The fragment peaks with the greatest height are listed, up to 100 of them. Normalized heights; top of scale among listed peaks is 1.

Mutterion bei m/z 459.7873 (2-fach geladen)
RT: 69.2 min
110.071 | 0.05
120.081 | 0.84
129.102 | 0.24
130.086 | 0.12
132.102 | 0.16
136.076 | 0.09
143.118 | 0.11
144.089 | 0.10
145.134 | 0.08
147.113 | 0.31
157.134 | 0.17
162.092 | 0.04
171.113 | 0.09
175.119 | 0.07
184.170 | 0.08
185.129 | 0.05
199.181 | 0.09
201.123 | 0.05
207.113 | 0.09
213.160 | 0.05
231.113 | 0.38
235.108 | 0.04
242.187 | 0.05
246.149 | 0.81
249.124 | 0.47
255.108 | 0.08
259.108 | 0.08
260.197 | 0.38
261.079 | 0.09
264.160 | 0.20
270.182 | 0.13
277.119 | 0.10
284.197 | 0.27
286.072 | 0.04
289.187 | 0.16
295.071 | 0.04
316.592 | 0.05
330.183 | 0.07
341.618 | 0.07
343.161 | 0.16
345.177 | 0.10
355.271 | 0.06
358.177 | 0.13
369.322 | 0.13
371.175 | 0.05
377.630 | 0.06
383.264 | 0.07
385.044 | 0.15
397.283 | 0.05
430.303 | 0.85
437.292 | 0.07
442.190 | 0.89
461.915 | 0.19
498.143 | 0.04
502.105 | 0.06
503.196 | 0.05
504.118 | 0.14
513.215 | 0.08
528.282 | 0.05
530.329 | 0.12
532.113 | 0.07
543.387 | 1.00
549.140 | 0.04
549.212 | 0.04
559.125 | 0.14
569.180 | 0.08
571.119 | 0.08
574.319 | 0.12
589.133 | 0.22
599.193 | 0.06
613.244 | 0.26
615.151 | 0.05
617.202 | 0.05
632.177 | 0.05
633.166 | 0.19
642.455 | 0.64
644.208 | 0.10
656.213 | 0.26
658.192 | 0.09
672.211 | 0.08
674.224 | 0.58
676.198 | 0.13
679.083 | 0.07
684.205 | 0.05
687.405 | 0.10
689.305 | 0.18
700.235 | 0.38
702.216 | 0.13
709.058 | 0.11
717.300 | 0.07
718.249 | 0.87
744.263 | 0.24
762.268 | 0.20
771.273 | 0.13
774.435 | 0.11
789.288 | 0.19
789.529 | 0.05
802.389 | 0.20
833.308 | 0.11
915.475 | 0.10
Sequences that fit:
1. EFVLGLLK (99%)
Formula: C45H75N9O11 | Explained intensity: 34% | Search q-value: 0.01 | Neutral mass: 917.560 Da | Stretches of unproven order: G5-L6
Identified fragments:
120.08  Imm-F
129.10  y1-H2O
130.09  y1-NH3
147.11  y1
242.19  y2-H2O
249.12  a2
259.11  b2-H2O
260.20  y2
270.18  internal VLG
277.12  b2
284.20  internal LGL
355.27  y3-H2O
358.18  b3-H2O
383.26  internal VLGL
397.28  internal LGLL
430.30  y4
528.28  b5-H2O
543.39  y5
642.46  y6
789.53  y7

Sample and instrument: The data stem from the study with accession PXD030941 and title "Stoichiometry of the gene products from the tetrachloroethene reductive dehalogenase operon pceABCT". Proteins were cut into peptides with trypsin. MS used: Orbitrap Exploris 480.